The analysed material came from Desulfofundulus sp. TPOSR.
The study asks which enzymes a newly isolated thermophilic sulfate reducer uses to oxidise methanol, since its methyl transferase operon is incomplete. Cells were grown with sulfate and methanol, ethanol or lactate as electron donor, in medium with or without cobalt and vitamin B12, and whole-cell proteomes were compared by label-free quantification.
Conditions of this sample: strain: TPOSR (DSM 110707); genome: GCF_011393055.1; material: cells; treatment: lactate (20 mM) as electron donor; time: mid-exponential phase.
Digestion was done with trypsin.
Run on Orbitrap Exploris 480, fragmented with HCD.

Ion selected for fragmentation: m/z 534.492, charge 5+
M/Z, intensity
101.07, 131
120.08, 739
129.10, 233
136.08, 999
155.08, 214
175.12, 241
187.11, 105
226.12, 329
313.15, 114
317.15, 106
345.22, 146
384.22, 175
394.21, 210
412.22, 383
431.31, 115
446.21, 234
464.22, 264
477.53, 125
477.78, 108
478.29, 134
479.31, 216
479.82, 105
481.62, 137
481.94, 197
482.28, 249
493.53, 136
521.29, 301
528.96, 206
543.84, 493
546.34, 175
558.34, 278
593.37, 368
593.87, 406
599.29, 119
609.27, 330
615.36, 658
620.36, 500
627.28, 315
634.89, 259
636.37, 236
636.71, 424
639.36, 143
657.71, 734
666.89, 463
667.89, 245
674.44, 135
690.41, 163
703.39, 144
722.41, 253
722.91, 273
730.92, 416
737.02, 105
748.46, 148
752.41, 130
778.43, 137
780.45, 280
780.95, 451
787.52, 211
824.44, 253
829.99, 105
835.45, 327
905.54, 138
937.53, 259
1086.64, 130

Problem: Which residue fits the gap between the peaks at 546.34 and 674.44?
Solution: The residue mass of lysine (K) is 128.09, which matches the gap of 128.10.

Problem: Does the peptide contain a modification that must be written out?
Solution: Yes. To report: oxidation on M15.

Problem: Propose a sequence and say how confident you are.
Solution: TGSAFYAPGASVVQM[Oxidation]VEAVLKDKKR
Assignment confidence: 99%
Alternatives: none close

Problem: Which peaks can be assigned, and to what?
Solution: Imm-Q (101.07); Imm-F (120.08); Imm-Y (136.08); int PG (155.08); y1 (175.12); int SV (187.11); int APG (226.12); int PGAS (313.15); b4 (317.15); int PGASV (412.22); y3 (431.31); b5-H2O (446.21); b5 (464.22); y8^2+ (479.31); y9^2+ (543.84); y4 (546.34); y10^2+ (593.37); y10^2+ 13C (593.87); b6-H2O (609.27); b6 (627.28); y11-CH4SO^2+ (634.89); y18^3+ (657.71); y11^2+ (666.89); y5 (674.44); y12-NH3^2+ (722.41); y12-NH3^2+ 13C (722.91); y12^2+ (730.92); y13-CH4SO^2+ (748.46); y13^2+ (780.45); y13^2+ 13C (780.95); y6 (787.52); y14^2+ (829.99); y17^2+ (937.53); y9 (1086.64)

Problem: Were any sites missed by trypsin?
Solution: Missed cleavages: 3; C-terminal to K21, K23 and K24.

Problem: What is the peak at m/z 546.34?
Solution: The m/z 546.34 peak is y4, meaning the last 4 residues (DKKR), charge 1+.

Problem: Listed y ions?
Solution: y1, y3, y4, y5, y6, y8, y9, y10, y11, y12, y13, y14, y17 and y18.

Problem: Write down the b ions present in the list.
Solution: b4, b5 and b6.